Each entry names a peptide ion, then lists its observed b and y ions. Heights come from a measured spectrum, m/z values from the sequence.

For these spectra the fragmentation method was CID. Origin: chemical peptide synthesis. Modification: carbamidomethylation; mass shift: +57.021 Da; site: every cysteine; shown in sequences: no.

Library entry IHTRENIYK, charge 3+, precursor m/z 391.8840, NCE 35
126.08 1 b2++
147.11 27 y1
212.13 1 y3++
251.15 208 b2
254.65 3 b4++
269.16 2 y4++
310.18 23 y2
319.17 8 b5++
376.20 29 b6++
411.73 14 y6++
432.74 114 b7++
462.25 999 y7++
508.30 2 b4
514.27 82 b8++
530.78 571 y8++
637.34 1 b5
666.35 2 y5
751.38 8 b6
822.45 1 y6
864.47 16 b7

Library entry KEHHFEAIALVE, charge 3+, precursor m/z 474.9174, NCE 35
148.06 102 y1
198.11 1 b3++
247.13 38 y2
258.14 1 b2
266.63 1 b4++
340.17 1 b5++
360.21 4 y3
395.20 1 b3
404.69 4 b6++
431.25 4 y4
440.21 3 b7++
496.75 6 b8++
532.26 27 b4
532.27 27 b9++
544.33 1 y5
583.30 1 y10++
588.81 270 b10++
615.37 1 y6
638.35 999 b11++
647.82 3 y11++
679.33 1 b5
744.41 1 y7
808.37 1 b6
992.49 1 b8
1063.53 1 b9
1176.62 1 b10

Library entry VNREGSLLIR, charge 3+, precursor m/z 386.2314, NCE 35
144.61 5 y2++
175.12 55 y1
185.61 8 b3++
201.15 129 y3++
214.12 38 b2
250.13 28 b4++
257.69 155 y4++
278.65 16 b5++
288.20 579 y2
301.21 29 y5++
322.16 39 b6++
329.72 11 y6++
370.22 307 b3
378.70 142 b7++
394.24 2 y7++
401.29 999 y3
435.25 95 b8++
472.29 158 y8++
491.79 7 b9++
499.26 32 b4
514.37 216 y4
529.31 822 y9++
556.28 67 b5
601.40 33 y5
643.32 123 b6
658.42 52 y6
756.40 81 b7
787.47 4 y7
869.48 3 b8

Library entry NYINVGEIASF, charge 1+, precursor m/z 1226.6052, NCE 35
391.20 56 b3
437.24 5 y4
505.24 52 b4
566.28 15 y5
604.31 288 b5
623.30 77 y6
661.33 35 b6
722.37 163 y7
790.37 243 b7
836.41 315 y8
903.46 841 b8
949.50 159 y9
974.49 999 b9
1061.53 889 b10
1112.56 34 y10

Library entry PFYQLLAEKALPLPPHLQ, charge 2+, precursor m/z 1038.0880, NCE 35
397.22 84 y3
408.19 31 b3
493.30 4 y9++
494.27 47 y4
536.25 74 b4
545.80 1 b9++
557.34 1 y10++
581.32 6 b10++
591.32 999 y5
649.33 133 b5
657.38 4 y12++
686.39 5 b12++
704.41 28 y6
713.92 1 y13++
762.42 144 b6
770.47 2 y14++
791.46 6 b14++
801.46 494 y7
833.46 123 b7
834.50 59 y15++
908.51 84 b16++
914.55 218 y8
916.03 127 y16++
962.50 211 b8
965.05 372 b17++
985.58 194 y9
989.56 14 y17++
1090.59 72 b9
1113.68 194 y10
1161.63 249 b10
1242.72 176 y11
1274.71 732 b11
1313.76 285 y12
1371.77 33 b12
1426.84 152 y13
1484.85 613 b13
1539.93 52 y14
1581.90 32 b14
1667.98 10 y15
1678.96 7 b15
1816.02 4 b16
1831.05 5 y16
1978.12 1 y17

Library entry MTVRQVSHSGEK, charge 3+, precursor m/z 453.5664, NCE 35
138.58 5 y2++
147.11 96 y1
167.09 4 y3++
210.61 8 y4++
233.10 63 b2
244.64 33 b4++
276.16 28 y2
279.14 58 y5++
308.67 27 b5++
322.65 70 y6++
332.16 23 b3
333.18 59 y3
358.20 57 b6++
372.19 82 y7++
401.72 102 b7++
420.21 292 y4
436.22 365 y8++
470.25 93 b8++
488.26 38 b4
513.76 103 b9++
514.27 150 y9++
542.27 127 b10++
557.27 287 y5
563.80 579 y10++
606.79 999 b11++
614.33 950 y11++
616.32 243 b5
644.30 172 y6
715.39 81 b6
743.37 19 y7
802.42 83 b7
871.43 6 y8
939.48 9 b8
1026.51 1 b9
1027.53 1 y9
1083.54 2 b10

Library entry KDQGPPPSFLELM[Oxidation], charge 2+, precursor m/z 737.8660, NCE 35
244.13 64 b2
279.14 440 y2
312.16 10 b6++
372.19 69 b3
404.20 9 b8++
408.18 126 y3
429.21 135 b4
521.26 330 y4
526.26 146 b5
534.28 51 b10++
598.80 214 b11++
623.31 210 b6
655.34 436 b12++
668.33 185 y5
720.37 458 b7
755.36 55 y6
807.40 280 b8
852.42 276 y7
949.47 308 y8
954.47 563 b9
1046.52 370 y9
1067.55 952 b10
1103.54 265 y10
1196.59 999 b11
1231.60 70 y11
1309.68 799 b12
1346.63 20 y12

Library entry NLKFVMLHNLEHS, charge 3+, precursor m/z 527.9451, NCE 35
228.13 69 b2
243.11 83 y2
243.12 83 y4++
252.15 18 b4++
300.14 11 y5++
356.23 23 b3
367.21 11 b6++
368.67 155 y6++
372.15 40 y3
423.75 29 b7++
425.21 114 y7++
485.24 96 y4
490.73 174 y8++
492.28 199 b8++
503.30 67 b4
540.27 102 y9++
549.30 123 b9++
599.28 303 y5
602.37 98 b5
605.84 128 b10++
613.80 790 y10++
670.36 383 b11++
677.85 999 y11++
733.41 146 b6
734.39 122 y12++
736.34 209 y6
738.89 106 b12++
846.49 192 b7
849.42 62 y7
980.46 43 y8
983.55 23 b8
1079.53 14 y9
1097.59 2 b9
1210.68 1 b10
1226.60 10 y10
1339.72 2 b11

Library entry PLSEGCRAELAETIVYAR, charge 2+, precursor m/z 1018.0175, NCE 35
298.18 8 b3
409.22 71 y3
427.22 21 b4
484.24 13 b5
500.73 21 b9++
508.29 71 y4
518.30 3 y9++
557.27 35 b10++
592.79 32 b11++
618.34 7 y11++
621.37 42 y5
644.27 21 b6
657.31 58 b12++
696.39 47 y12++
707.84 141 b13++
722.42 350 y6
764.38 33 b14++
776.40 30 y13++
800.37 128 b7
804.91 953 y14++
813.91 29 b15++
851.46 101 y7
869.43 68 y15++
871.41 59 b8
895.44 302 b16++
912.95 131 y16++
922.50 176 y8
930.96 33 b17++
969.49 56 y17++
1000.45 999 b9
1035.58 382 y9
1113.54 71 b10
1164.63 152 y10
1184.57 76 b11
1235.66 302 y11
1313.62 308 b12
1391.76 9 y12
1414.66 49 b13
1527.75 85 b14
1608.82 14 y14
1626.82 132 b15
1789.88 39 b16
1824.89 2 y16
1860.92 141 b17

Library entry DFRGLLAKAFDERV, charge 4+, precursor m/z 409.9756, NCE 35
118.09 3 y1
202.12 4 y3++
210.11 11 b3++
238.62 23 b4++
259.63 17 y4++
263.10 102 b2
274.19 16 y2
288.82 4 y7+++
295.16 180 b5++
312.50 53 y8+++
324.86 65 b9+++
333.17 24 y5++
350.20 590 y9+++
351.70 337 b6++
368.68 30 y6++
387.22 86 b7++
387.89 144 y10+++
403.23 121 y3
419.20 27 b3
432.73 115 y7++
451.27 6 b8++
455.24 7 b12+++
458.93 438 y12+++
468.25 950 y8++
476.23 52 b4
486.78 31 b9++
507.27 20 b13+++
507.96 107 y13+++
518.26 32 y4
524.79 999 y9++
560.32 14 b10++
581.33 5 y10++
589.31 263 b5
609.85 17 y11++
617.83 29 b11++
665.33 9 y5
702.39 36 b6
736.36 27 y6
773.43 2 b7
864.46 3 y7

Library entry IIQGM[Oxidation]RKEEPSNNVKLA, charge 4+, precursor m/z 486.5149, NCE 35
166.12 1 y3++
203.14 22 y2
215.65 8 y4++
227.18 111 b2
272.68 26 y5++
329.70 72 y6++
331.23 227 y3
355.23 24 b3
358.20 6 b6++
373.21 10 y7++
400.21 23 b10+++
410.22 8 y11+++
412.26 6 b4
421.74 13 y8++
422.25 14 b7++
429.22 195 b11+++
430.30 196 y4
467.24 228 b12+++
511.27 5 y13+++
530.28 130 y14+++
538.28 85 b14+++
544.35 172 y5
551.29 53 b9++
559.29 10 b5
572.96 999 y15+++
580.97 31 b15+++
599.82 56 b10++
610.66 168 y16+++
614.83 15 y11++
618.67 233 b16+++
643.33 253 b11++
658.39 52 y6
700.35 239 b12++
715.39 1 b6
745.42 3 y7
757.38 250 b13++
806.91 39 b14++
842.47 3 y8
858.94 1 y15++
870.96 12 b15++
927.50 1 b16++
971.52 1 y9
972.53 1 b8
1101.57 1 b9

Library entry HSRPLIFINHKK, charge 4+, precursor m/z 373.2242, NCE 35
113.05 2 b2++
138.09 6 y3+++
138.11 6 y2++
147.11 85 y1
160.09 1 b4+++
176.11 6 y4+++
191.10 55 b3++
197.78 77 b5+++
206.64 66 y3++
225.10 21 b2
235.48 27 b6+++
239.63 4 b4++
263.66 22 y4++
275.21 46 y2
284.50 9 b7+++
296.17 37 b5++
300.52 11 y7+++
320.20 25 y5++
322.20 16 b8+++
338.21 25 y8+++
352.71 244 b6++
360.21 492 b9+++
381.20 28 b3
405.90 126 b10+++
412.27 208 y3
422.60 27 y10+++
426.25 769 b7++
448.59 999 b11+++
450.28 90 y7++
451.61 156 y11+++
478.25 27 b4
482.79 145 b8++
526.31 92 y4
539.81 78 b9++
555.35 17 y9++
591.34 11 b5
608.34 63 b10++
633.40 1 y10++
639.39 7 y5
676.91 1 y11++
704.42 44 b6
786.46 7 y6
851.49 35 b7
899.55 1 y7
964.57 4 b8
1078.62 4 b9

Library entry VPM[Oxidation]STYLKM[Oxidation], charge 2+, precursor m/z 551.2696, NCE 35
166.05 49 y1
197.13 12 b2
294.15 53 y2
336.18 1 y5++
344.16 12 b3
407.23 32 y3
431.20 16 b4
453.21 61 y7++
468.75 30 b8++
501.74 999 y8++
532.24 14 b5
570.30 40 y4
671.34 29 y5
695.31 19 b6
758.38 81 y6
808.39 68 b7
905.41 73 y7
936.49 150 b8
1002.46 9 y8

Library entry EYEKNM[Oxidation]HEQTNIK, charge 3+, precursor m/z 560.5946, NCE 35
260.20 22 y2
293.11 20 b2
302.18 2 y5++
366.70 12 y6++
374.24 18 y3
422.16 19 b3
435.23 101 y7++
474.70 14 b7++
475.29 90 y4
508.75 71 y8++
539.22 999 b8++
550.25 73 b4
565.77 166 y9++
603.25 226 b9++
603.35 226 y5
629.81 299 y10++
653.77 16 b10++
664.29 11 b5
694.34 458 y11++
710.79 28 b11++
732.39 241 y6
767.34 197 b12++
775.87 63 y12++
811.33 5 b6
869.45 39 y7
948.39 8 b7
1016.48 1 y8
1077.43 2 b8
1130.53 1 y9
1205.49 1 b9
1306.54 1 b10
1387.66 1 y11